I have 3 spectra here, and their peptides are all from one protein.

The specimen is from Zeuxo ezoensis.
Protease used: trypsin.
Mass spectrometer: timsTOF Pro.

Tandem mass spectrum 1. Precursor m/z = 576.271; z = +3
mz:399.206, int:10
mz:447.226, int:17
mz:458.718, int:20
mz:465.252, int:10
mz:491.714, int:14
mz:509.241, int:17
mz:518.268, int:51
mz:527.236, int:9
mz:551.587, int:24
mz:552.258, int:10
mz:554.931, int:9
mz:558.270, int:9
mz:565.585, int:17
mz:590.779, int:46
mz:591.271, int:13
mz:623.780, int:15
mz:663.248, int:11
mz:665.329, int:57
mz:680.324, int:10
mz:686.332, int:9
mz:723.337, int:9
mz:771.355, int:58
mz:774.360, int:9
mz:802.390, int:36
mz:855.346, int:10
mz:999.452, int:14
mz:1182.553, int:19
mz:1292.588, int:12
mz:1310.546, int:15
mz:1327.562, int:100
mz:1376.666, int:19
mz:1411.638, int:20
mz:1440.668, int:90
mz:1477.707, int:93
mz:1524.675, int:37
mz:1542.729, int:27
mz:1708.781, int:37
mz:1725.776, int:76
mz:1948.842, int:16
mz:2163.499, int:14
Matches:
#1 GQTLM[Oxidation]YTNHFAASGGR [0.99]
Annotated peaks: 447.226: y5 | 458.718: y9^2 | 509.241: y10^2 | 518.268: y6 | 554.931: parent-CH4SO^3 | 590.779: y11^2 | 665.329: y7 | 771.355: y14^2 | 802.390: y8 | 999.452: y10-H2O | 1310.546: y12-NH3 | 1327.562: y12 | 1376.666: y13-CH4SO | 1440.668: y13 | 1477.707: y14-CH4SO | 1524.675: y14-NH3

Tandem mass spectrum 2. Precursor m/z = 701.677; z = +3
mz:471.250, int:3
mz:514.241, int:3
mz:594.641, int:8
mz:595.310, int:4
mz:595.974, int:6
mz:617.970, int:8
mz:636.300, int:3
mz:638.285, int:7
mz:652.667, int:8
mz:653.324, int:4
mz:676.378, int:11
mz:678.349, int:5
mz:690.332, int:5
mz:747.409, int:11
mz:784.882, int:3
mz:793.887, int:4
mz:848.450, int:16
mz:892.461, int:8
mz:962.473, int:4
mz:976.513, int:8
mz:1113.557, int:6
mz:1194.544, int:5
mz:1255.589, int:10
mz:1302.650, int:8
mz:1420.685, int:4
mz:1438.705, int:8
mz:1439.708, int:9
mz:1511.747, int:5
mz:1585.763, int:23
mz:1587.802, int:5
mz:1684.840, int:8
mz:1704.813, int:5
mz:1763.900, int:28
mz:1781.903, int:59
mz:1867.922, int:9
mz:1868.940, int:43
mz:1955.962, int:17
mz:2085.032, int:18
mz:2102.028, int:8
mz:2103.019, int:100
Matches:
#1 FSSPVFHSTHQTAYLQPR [0.99]
Annotated peaks: 676.378: y5 | 747.409: y6 | 784.882: y13-NH3^2 | 848.450: y7 | 976.513: y8 | 1113.557: y9 | 1255.589: b11 | 1420.685: y12-H2O | 1438.705: y12 | 1439.708: y12 13C | 1585.763: y13 | 1684.840: y14 | 1763.900: y15-H2O | 1781.903: y15 | 1868.940: y16 | 1955.962: y17 | 2103.019: parent

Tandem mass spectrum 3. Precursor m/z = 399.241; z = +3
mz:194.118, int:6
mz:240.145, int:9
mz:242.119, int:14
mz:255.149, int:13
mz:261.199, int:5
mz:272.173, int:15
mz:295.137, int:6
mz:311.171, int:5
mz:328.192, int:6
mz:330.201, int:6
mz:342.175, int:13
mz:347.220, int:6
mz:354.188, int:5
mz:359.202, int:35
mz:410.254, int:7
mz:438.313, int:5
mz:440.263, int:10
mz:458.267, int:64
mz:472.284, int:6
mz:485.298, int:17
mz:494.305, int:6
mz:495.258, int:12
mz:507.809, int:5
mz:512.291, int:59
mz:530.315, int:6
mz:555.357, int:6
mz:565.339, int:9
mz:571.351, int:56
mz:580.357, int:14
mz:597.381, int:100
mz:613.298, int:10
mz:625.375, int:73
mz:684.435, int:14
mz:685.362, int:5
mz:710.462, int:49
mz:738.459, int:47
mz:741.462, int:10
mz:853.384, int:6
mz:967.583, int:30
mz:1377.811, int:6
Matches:
#1 IRQGGLLVSPR [0.99]
Annotated peaks: 255.149: y2-NH3 | 272.173: y2 | 342.175: y3-NH3 | 359.202: y3 | 440.263: y4-H2O | 458.267: y4 | 495.258: b5-NH3 | 512.291: b5 | 571.351: y5 | 597.381: a6 | 625.375: b6 | 684.435: y6 | 710.462: a7 | 738.459: b7 | 741.462: y7

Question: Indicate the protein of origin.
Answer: Fibroin 2C (A0A8K1W4D4).

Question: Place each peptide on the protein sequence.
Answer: FSSPVFHSTHQTAYLQPR (266-283), IRQGGLLVSPR (299-309), GQTLMYTNHFAASGGR (332-347).

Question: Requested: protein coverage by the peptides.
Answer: Together they cover 45 out of 808 residues (6%).